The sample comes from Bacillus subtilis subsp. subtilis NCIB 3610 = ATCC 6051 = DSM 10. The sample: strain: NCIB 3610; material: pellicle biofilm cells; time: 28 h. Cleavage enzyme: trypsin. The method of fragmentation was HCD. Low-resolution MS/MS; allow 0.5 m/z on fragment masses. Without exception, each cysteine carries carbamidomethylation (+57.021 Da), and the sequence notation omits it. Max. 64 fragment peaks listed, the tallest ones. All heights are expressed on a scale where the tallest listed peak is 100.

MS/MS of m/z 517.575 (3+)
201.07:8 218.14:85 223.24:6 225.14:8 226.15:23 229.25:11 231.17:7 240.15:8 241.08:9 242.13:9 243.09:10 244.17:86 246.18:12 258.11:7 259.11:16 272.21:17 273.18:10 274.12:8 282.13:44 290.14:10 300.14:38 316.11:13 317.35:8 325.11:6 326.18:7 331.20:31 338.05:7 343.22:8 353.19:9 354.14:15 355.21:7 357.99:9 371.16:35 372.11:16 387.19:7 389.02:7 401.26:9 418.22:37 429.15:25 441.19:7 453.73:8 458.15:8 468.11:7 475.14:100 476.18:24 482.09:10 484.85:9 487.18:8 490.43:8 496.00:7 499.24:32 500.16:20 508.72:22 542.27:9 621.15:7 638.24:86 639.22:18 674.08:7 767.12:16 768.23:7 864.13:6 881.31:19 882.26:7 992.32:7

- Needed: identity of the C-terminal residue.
  Arginine [R].

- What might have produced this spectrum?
  AVEELQNEYGQDR (0.99)

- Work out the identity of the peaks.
  y4+ 475.14 | y5+ 638.24 | b3-H2O+ 282.13 | b3+ 300.14 | y3+ 418.22 | b4+ 429.15 | y4+ M+1 476.18 | y7+ 881.31 | y5+ M+1 639.22 | y2+ 290.14 | b5+ 542.27 | y4-NH3+ 458.15 | y7+ M+1 882.26 | y5-NH3+ 621.15 | y7++ 441.19 | y8-NH3+ 992.32

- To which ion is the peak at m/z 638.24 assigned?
  The peak at m/z 638.24 comes from y5+, that is, the last 5 residues (YGQDR), charge 1+.

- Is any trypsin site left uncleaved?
  There are none.

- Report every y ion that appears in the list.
  y2, y3, y4, y5 and y7.

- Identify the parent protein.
  Peptidase T (pepT, P55179), residues 300 to 312.